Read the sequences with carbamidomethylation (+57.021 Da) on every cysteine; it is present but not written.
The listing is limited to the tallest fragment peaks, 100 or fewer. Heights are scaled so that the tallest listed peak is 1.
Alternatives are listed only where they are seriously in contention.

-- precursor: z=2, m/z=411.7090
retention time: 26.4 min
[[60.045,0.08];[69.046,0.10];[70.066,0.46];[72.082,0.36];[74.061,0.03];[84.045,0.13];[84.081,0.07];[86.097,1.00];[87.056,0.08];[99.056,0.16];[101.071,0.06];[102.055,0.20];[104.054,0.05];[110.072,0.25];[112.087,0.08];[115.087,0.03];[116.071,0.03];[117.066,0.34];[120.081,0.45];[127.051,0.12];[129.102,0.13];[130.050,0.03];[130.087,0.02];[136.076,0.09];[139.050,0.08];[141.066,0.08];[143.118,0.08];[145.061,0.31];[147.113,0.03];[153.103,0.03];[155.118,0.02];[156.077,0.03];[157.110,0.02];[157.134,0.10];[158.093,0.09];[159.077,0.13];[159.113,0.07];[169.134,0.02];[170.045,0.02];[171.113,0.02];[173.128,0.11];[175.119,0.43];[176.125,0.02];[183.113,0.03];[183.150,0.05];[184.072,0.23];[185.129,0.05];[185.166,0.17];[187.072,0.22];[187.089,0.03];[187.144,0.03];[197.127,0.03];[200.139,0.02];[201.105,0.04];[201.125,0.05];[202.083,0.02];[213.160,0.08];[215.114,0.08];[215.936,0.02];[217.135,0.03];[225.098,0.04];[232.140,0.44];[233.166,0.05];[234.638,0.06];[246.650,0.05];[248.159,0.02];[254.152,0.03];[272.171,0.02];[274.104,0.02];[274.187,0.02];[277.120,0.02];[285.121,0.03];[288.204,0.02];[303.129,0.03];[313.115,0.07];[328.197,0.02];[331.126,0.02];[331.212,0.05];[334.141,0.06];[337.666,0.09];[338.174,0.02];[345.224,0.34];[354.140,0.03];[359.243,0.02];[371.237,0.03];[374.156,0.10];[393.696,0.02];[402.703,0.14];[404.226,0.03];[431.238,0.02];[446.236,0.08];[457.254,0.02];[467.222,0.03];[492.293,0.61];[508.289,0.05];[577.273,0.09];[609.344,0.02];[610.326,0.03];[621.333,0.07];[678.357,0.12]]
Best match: GSGEFLGR
Estimated confidence: 99%
Other candidates: none
Precursor error: +0.3 ppm | Share of listed intensity explained: 59% | Backbone bonds with an ion: 6 of 7 | Organism: Frankia alni | Neutral mass: 821.403 Da
Ions assigned: y(1) (175.119) | y(2) (232.140) | y(3) (345.224) | y(4) (492.293) | y(4)++ (246.650) | y(5) (621.333) | y(6) (678.357) | b(2) (145.061) | b(3) (202.083) | b(4) (331.126) | y(1)-H2O (157.110) | y(1)-NH3 (158.093) | y(2)-NH3 (215.114) | y(3)-NH3 (328.197) | b(2)-H2O (127.051) | b(3)-H2O (184.072) | b(4)-H2O (313.115) | a(2) (117.066) | a(4) (303.129) | prec-H2O++ (402.703) | int(LG-CO) (143.118) | int(GE-CO) (159.077) | int(LG) (171.113) | int(GE) (187.072) | int(SGE) (274.104) | int(EF) (277.120) | int(GEF) (334.141) | S immonium (60.045) | E-H2O immonium (84.045) | L/I immonium (86.097) | E immonium (102.055) | R-NH3 immonium (112.087) | F immonium (120.081) | y(1) 13C (176.125)

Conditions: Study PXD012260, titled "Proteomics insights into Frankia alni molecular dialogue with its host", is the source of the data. The sample originates from Frankia alni ACN14a. Sample conditions: strain: ACN14a. Protease used: trypsin. Acquisition instrument: Q Exactive.